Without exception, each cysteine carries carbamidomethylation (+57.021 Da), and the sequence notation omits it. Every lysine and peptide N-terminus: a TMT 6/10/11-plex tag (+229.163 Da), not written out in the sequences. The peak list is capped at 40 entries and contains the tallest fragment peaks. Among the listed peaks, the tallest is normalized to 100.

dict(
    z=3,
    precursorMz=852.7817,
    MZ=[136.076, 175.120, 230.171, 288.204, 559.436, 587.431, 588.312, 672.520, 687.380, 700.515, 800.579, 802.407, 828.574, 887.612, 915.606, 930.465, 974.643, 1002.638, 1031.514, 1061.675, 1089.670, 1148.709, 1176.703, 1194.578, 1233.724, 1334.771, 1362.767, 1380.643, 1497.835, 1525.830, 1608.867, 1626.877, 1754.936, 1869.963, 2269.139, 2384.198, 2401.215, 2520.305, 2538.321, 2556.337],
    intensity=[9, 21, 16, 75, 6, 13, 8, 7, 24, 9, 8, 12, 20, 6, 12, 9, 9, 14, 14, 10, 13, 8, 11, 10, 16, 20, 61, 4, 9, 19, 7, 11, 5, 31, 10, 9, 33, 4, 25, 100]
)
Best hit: KLQSSSSGEYTQDVANDIR
Probability: 0.99
Chemical formula: C102[13C]8H180N28[15N]2O39
Calculated monoisotopic mass: 2555.3233 Da
Matched intensity: 90%
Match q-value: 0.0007
Species: Cupriavidus necator
Observed mass: 2555.323 Da
Order not fixed by the main ion series: A15-D17
Ions assigned:
mz,ion
175.12,y1
288.20,y2
588.31,y5
687.38,y6
802.41,y7
930.47,y8
1031.51,y9
1194.58,y10
1380.64,y12
587.43,b1
700.52,b2
828.57,b3
915.61,b4
1002.64,b5
1089.67,b6
1176.70,b7
1233.72,b8
1362.77,b9
1525.83,b10
1626.88,b11
1754.94,b12
1869.96,b13
2269.14,b17
1608.87,b11-H2O
559.44,a1
672.52,a2
800.58,a3
887.61,a4
974.64,a5
1061.68,a6
1148.71,a7
1334.77,a9
1497.84,a10
2556.34,p
136.08,immonium Y
230.17,tag ion

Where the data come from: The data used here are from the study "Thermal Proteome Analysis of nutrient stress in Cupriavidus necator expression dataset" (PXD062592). Sample source (organism): Cupriavidus necator H16. The study examines how Cupriavidus necator H16 responds to nitrogen limitation, which induces PHA bioplastic production. Cells were grown 48 h in minimal gluconate medium with full or limited ammonium. They were compared by expression proteomics and by TMT-labelled thermal proteome profiling of intact cells across a heat gradient. Sample conditions: strain: H16; material: cells. The peptides come from proteins digested with trypsin. The instrument used was Q Exactive. Processing: isotope clusters collapsed and converted to charge 1; other peaks left as measured.